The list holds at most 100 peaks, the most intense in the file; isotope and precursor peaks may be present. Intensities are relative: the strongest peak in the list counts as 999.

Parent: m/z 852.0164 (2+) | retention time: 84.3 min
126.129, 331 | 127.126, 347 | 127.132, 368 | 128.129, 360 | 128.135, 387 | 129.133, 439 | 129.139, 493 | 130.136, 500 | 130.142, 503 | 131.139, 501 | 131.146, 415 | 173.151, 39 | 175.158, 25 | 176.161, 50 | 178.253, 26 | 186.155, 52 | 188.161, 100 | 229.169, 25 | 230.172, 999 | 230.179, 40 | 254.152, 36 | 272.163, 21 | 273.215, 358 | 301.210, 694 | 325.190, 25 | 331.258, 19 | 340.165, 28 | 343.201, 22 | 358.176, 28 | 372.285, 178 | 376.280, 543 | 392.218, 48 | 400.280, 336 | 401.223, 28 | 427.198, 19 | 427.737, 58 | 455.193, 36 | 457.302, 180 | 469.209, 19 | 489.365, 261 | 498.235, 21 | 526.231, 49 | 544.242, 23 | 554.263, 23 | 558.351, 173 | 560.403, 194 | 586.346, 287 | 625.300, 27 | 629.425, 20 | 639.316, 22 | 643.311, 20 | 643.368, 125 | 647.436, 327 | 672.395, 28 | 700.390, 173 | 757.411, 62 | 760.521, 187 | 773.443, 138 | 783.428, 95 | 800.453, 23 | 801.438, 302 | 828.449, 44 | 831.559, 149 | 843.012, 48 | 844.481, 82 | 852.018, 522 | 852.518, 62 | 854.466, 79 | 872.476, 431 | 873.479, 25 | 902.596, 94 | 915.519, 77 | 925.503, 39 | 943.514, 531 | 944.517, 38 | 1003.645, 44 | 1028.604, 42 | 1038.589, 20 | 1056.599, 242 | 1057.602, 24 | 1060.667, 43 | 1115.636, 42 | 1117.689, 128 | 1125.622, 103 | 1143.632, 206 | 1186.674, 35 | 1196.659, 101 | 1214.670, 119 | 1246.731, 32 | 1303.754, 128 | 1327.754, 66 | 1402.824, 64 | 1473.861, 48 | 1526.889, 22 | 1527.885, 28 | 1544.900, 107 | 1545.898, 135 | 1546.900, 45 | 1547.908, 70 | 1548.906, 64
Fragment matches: 376.28 (y1 +K[+229.1629]) | 489.37 (y2 +I) | 560.40 (y3 +A) | 647.44 (y4 +S) | 760.52 (y5 +L) | 831.56 (y6 +A) | 902.60 (y7 +A) | 1003.65 (y8 +T) | 1060.67 (y9 +G) | 1117.69 (y10 +G) | 1246.73 (y11 +E) | 1303.75 (y12 +G) | 1402.82 (y13 +V) | 301.21 (b1 +[+229.1629]-A) | 400.28 (b2 +V) | 457.30 (b3 +G) | 586.35 (b4 +E) | 643.37 (b5 +G) | 700.39 (b6 +G) | 801.44 (b7 +T) | 872.48 (b8 +A) | 943.51 (b9 +A) | 1056.60 (b10 +L) | 1143.63 (b11 +S) | 1214.67 (b12 +A) | 1327.75 (b13 +I) | 629.43 (y4-H2O) | 783.43 (b7-H2O) | 854.47 (b8-H2O) | 925.50 (b9-H2O) | 1038.59 (b10-H2O) | 1125.62 (b11-H2O) | 1196.66 (b12-H2O) | 273.22 (a1) | 372.29 (a2) | 558.35 (a4) | 672.40 (a6) | 773.44 (a7) | 844.48 (a8) | 915.52 (a9) | 1028.60 (a10) | 1115.64 (a11) | 1186.67 (a12) | 843.01 (precursor-H2O++) | 852.02 (precursor++) | 254.15 (ALS-H2O internal) | 272.16 (ALS internal) | 343.20 (AALS internal) | 230.17 (cleaved tag) | 126.13 (reporter ion) | 127.13 (reporter ion) | 127.13 (reporter ion) | 128.13 (reporter ion) | 128.14 (reporter ion) | 129.13 (reporter ion) | 129.14 (reporter ion) | 130.14 (reporter ion) | 130.14 (reporter ion) | 131.14 (reporter ion) | 131.15 (reporter ion) | 852.52 (precursor++ iso1) | 873.48 (b8 iso1) | 944.52 (b9 iso1) | 1057.60 (b10 iso1)
Best candidate: [+229.1629]-AVGEGGTAALSAIK[+229.1629]
ID confidence: confident
Modified residues: a TMT 6/10/11-plex tag on the N-terminus and a TMT 6/10/11-plex tag on K14; Formula: C69[13C]8H133N17[15N]2O23; Calculated mass: 1702.0031 Da; Matched intensity: 90%; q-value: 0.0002; Source protein: Thioredoxin-disulfide reductase (Dhaf_2475, B8FU89); Precursor neutral mass: 1702.018 Da

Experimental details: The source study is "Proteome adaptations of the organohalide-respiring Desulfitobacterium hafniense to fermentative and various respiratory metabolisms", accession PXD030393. The sample material stems from Desulfitobacterium hafniense DCB-2. Recorded for this sample: strain: DCB-2; material: cells; extract: OFF-Gel peptide fraction; fraction: 07. Enzyme: trypsin. The instrument in this experiment was Orbitrap Fusion Lumos; ions were fragmented by HCD.